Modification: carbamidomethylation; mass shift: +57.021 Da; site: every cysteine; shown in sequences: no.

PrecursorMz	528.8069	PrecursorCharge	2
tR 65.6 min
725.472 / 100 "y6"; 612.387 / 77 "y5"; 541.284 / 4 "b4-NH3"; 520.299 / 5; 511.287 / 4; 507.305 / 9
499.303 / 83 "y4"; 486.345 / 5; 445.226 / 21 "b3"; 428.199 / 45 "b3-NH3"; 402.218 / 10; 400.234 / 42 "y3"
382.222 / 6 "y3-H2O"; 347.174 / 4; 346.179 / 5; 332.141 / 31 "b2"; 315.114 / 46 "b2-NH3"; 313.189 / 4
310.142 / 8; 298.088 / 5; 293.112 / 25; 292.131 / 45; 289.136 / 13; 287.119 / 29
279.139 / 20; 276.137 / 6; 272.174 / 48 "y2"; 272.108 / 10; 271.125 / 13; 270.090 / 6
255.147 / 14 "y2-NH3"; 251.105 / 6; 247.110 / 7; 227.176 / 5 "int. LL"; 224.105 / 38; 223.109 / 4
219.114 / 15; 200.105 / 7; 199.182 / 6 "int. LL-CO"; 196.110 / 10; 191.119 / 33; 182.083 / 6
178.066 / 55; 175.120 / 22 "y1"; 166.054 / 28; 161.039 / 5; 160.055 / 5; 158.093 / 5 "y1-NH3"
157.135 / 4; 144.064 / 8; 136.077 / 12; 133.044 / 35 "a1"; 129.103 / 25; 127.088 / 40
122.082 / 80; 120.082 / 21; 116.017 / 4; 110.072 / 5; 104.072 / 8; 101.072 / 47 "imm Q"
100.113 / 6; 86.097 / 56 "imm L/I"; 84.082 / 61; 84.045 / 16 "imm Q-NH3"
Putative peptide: CK(carb)LLVQPR (prob. 70%); alternatively (carb)-CKLLVQPR (prob. 20%)
The peaks do not settle the modification site.
From protein: Putative vitellogenin-1 (A0A4D5RGV6) | Species: Ixodes scapularis

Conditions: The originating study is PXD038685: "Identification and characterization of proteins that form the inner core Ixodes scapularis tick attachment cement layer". Species listed for the study: Ixodes scapularis and Oryctolagus cuniculus. Recorded for this sample: extract: urea protein extract, trypsin digest. Cleaved with trypsin. The measurements were made on Q Exactive HF.